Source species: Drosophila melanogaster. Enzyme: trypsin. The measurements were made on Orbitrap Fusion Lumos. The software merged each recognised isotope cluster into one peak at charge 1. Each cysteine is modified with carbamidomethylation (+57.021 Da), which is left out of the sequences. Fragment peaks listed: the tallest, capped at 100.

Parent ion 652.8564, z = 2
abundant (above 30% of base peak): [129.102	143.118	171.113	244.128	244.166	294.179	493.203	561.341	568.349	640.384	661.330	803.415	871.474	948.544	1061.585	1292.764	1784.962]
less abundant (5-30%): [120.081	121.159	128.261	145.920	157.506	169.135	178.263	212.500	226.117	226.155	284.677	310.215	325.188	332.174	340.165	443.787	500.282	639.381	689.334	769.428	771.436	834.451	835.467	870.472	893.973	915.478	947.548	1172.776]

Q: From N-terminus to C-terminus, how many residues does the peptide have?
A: 11 amino acid residues.

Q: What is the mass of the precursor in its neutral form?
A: The neutral mass is 1303.698 Da, from (m/z − 1.00728) × 2.

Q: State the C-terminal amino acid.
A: Lysine (K).

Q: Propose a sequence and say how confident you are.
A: DKNICLPAVFK
ID confidence: confident, 99%

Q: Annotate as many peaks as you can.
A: 1061.585 (y9), 561.341 (y5), 129.102 (y1-H2O), 294.179 (y2), 244.128 (b2), 948.544 (y8 isotope), 834.451 (y7), 226.117 (b2-H2O), 947.548 (y8), 340.165 (b3-H2O), 120.081 (Imm-F)

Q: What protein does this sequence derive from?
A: Large ribosomal subunit protein uL4 (RpL4, P09180), residues 22 to 32 (shared; other genes: 1).

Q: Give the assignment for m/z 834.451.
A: You are looking at y7 at m/z 834.451, which corresponds to the last 7 residues (CLPAVFK), charge 1+.

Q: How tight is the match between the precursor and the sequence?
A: The calculated m/z comes out at 652.8552, for an error of +1.8 ppm.

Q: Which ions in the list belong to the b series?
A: b2.